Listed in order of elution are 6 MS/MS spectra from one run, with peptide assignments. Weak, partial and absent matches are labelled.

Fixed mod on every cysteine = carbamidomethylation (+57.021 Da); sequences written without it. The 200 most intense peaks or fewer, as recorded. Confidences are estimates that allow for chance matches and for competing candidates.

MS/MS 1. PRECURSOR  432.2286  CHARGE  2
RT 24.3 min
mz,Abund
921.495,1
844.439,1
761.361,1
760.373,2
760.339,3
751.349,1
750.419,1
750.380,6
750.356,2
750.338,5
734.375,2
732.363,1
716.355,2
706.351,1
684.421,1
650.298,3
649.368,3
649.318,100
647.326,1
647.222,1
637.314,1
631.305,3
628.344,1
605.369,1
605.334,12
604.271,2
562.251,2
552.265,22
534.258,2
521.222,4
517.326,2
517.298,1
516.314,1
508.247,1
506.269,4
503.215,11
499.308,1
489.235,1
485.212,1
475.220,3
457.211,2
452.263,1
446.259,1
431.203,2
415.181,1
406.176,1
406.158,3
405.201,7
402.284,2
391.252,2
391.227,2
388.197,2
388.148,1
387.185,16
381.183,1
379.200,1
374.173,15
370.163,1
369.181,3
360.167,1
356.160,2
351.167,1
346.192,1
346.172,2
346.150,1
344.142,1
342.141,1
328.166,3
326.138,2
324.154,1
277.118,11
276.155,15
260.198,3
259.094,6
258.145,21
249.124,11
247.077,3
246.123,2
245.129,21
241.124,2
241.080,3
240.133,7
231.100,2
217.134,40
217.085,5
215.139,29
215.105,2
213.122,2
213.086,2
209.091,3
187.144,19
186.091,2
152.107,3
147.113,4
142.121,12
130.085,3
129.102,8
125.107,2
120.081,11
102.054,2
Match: ITPFEEK
Estimated confidence: 95%
Alternative assignments: none close
Annotated peaks:
| m/z | ion |
|---|---|
| 102.05 | E immonium |
| 120.08 | F immonium |
| 129.10 | y1-H2O+ |
| 130.09 | y1-NH3+ |
| 147.11 | y1+ |
| 187.14 | a2+ |
| 215.14 | b2+ |
| 217.13 | PF-CO internal |
| 241.08 | EE-H2O internal |
| 245.13 | PF internal |
| 249.12 | FE-CO internal |
| 258.15 | y2-H2O+ |
| 259.09 | EE internal |
| 276.16 | y2+ |
| 277.12 | FE internal |
| 356.16 | PFE-H2O internal |
| 374.17 | PFE internal |
| 387.19 | y3-H2O+ |
| 388.15 | FEE-H2O internal |
| 405.20 | y3+ |
| 406.16 | FEE internal |
| 475.22 | TPFE internal |
| 503.22 | PFEE internal |
| 534.26 | y4-H2O+ |
| 552.27 | y4+ |
| 631.31 | y5-H2O+ |
| 649.32 | y5+ |
| 732.36 | y6-H2O+ |

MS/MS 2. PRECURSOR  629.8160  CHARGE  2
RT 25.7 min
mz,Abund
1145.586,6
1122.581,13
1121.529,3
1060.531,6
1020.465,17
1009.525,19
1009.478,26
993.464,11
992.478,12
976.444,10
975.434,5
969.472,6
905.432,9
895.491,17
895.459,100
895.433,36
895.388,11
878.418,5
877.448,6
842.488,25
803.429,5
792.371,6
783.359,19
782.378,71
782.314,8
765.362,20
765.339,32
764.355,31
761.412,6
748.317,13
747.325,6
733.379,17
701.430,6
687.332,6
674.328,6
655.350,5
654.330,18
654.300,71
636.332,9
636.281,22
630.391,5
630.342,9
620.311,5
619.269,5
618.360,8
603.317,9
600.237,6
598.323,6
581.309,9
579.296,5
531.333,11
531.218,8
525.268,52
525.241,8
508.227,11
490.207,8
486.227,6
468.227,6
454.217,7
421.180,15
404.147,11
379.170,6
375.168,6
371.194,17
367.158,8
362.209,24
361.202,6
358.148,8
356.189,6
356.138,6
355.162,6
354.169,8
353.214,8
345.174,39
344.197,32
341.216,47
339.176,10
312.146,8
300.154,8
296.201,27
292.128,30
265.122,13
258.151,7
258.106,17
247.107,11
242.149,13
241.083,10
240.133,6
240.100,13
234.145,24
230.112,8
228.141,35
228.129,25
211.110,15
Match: none found

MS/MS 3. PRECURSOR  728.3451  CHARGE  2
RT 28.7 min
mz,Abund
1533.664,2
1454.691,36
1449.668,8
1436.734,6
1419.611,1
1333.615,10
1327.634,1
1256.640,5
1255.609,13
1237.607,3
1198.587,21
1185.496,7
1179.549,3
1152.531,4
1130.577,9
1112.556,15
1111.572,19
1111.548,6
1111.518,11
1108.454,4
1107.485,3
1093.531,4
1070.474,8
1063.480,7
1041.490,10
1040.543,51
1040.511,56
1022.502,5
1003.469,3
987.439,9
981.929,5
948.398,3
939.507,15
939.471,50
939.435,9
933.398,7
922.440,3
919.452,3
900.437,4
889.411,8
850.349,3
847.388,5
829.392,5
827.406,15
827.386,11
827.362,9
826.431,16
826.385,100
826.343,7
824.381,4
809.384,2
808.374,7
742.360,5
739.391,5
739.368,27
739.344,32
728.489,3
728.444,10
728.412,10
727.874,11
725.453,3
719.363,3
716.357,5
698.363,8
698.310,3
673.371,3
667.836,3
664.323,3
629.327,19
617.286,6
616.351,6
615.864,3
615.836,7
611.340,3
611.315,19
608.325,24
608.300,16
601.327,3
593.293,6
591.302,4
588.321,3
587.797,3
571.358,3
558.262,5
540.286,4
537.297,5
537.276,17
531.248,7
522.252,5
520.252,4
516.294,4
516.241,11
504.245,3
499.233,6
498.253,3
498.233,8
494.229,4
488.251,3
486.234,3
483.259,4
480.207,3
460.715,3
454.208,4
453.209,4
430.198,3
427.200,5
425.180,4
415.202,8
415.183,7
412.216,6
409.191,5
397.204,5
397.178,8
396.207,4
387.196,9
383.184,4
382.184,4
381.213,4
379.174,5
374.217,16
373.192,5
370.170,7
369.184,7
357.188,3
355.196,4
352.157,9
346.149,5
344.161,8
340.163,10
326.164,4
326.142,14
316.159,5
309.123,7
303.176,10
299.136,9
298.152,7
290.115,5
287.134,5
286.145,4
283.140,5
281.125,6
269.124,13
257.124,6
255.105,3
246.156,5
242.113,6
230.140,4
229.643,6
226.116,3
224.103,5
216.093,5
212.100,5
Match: no peptide assigned

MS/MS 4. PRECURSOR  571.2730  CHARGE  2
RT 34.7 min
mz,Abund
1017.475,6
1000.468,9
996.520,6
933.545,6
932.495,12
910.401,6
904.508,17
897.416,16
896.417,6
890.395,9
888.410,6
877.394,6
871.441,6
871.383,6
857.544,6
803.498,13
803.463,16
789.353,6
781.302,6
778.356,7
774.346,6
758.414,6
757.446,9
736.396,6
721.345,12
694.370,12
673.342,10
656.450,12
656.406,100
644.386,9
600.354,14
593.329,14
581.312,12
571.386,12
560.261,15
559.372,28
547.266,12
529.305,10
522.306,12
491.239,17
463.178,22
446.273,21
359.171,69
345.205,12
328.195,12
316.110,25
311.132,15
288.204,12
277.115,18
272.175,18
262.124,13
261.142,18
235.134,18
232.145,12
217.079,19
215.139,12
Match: unassigned

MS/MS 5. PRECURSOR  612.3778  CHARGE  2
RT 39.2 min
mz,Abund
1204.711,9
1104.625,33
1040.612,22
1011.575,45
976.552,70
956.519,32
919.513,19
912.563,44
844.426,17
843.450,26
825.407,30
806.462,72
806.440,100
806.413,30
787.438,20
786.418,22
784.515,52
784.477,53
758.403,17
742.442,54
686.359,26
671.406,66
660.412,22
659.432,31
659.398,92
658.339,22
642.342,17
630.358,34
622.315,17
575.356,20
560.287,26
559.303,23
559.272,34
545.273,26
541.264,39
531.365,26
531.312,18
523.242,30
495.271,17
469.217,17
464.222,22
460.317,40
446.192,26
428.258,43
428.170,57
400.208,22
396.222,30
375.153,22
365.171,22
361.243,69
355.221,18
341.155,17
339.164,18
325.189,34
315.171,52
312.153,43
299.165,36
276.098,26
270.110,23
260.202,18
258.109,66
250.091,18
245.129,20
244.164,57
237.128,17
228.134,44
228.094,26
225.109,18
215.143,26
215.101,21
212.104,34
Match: unknown

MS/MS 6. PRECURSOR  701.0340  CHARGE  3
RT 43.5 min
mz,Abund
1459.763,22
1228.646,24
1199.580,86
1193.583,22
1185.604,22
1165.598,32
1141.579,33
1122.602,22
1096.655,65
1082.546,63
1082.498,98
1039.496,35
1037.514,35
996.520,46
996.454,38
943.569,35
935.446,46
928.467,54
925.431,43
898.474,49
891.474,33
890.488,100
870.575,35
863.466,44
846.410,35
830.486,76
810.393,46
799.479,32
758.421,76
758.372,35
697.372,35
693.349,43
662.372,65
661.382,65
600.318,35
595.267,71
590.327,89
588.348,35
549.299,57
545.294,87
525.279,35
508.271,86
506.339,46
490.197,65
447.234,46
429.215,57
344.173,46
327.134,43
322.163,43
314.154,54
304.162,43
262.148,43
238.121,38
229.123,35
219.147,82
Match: no peptide assigned

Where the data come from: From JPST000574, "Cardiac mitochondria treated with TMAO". The sample was prepared from Mus musculus. The sample: run type: fraction series; material: cardiac mitochondria; extract: SDS-PAGE in-gel tryptic digest. The protease here was trypsin. Instrument for these spectra: TripleTOF 5600.